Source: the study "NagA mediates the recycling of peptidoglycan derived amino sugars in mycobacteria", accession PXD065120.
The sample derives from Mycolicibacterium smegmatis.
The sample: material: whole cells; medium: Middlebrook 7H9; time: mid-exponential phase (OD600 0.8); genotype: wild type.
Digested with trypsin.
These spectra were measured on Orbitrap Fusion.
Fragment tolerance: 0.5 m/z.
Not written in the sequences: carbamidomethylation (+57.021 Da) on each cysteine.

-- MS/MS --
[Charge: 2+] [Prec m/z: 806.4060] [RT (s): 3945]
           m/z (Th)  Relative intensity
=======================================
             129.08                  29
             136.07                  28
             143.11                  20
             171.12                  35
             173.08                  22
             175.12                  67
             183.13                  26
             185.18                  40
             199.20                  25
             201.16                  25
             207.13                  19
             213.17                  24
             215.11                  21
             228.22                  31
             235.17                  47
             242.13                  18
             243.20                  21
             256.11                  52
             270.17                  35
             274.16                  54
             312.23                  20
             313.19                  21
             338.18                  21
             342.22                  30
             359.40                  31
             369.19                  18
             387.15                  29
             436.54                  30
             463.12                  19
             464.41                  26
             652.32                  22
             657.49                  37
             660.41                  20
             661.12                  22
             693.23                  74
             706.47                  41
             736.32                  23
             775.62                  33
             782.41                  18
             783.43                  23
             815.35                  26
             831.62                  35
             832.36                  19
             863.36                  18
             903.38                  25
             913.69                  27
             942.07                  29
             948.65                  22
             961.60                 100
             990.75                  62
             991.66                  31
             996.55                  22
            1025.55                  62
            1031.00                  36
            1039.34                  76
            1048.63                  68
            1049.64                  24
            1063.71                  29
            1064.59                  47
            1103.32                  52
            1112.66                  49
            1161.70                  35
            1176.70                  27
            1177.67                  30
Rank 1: GSEILSPLYTAM[Oxidation]GTR
Certainty: high
Also possible: none found
PTMs: oxidation on M12
Chemical formula: C69H114N18O24S
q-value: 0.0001
From protein: Uncharacterized protein (MSMEG_4688, A0R1B1)
Position in protein: 78-92
Taxon: Mycolicibacterium smegmatis
Observed mass: 1610.797 Da
Stretches of unproven order: G1-E3, P7-L8, T10-T14
Peaks accounted for: immonium Y = 136.07, y1 = 175.12, b3-H2O = 256.11, b3 = 274.16, b4-H2O = 369.19, b4 = 387.15, y6 = 652.32, y7 = 815.35, y9 = 1025.55, y10 = 1112.66